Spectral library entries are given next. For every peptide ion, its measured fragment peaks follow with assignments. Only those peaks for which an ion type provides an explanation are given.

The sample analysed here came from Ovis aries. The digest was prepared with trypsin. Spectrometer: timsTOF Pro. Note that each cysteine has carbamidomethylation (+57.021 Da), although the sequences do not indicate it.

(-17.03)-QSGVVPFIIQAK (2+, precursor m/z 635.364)
1. 313.185	8 IQA internal
2. 327.166	19 a4
3. 346.208	23 y3
4. 355.161	47 b4
5. 408.752	15 y7++
6. 459.292	28 y4
7. 551.277	11 b6
8. 572.372	24 y5
9. 719.440	5 y6
10. 816.498	100 y7
Conf.: 99%

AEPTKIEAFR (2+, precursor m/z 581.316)
1. 199.110	5 PT internal
2. 327.203	5 PTK internal
3. 382.227	15 y6++
4. 393.224	27 y3
5. 472.277	7 TKIE internal
6. 481.276	100 y8++
7. 522.266	39 y4
8. 536.792	15 y9-H2O++
9. 635.348	54 y5
10. 640.364	9 b6
11. 763.442	28 y6
12. 864.492	19 y7
13. 944.520	4 y8-NH3
14. 961.544	27 y8
Conf.: 99%

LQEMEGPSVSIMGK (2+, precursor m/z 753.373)
1. 204.137	9 y2
2. 242.153	36 b2
3. 258.111	17 QE internal
4. 335.174	28 y3
5. 354.164	35 b3-NH3
6. 371.193	100 b3
7. 448.264	31 y4
8. 502.231	20 b4
9. 535.291	63 y5
10. 631.273	13 b5
11. 687.836	15 y13-H2O++
12. 688.317	9 y13-NH3++
13. 818.451	40 y8
14. 875.468	89 y9
15. 971.459	10 b9
16. 1004.507	69 y10
17. 1058.494	10 b10
18. 1135.558	51 y11
19. 1247.583	9 y12-NH3
20. 1264.590	68 y12
Conf.: 99%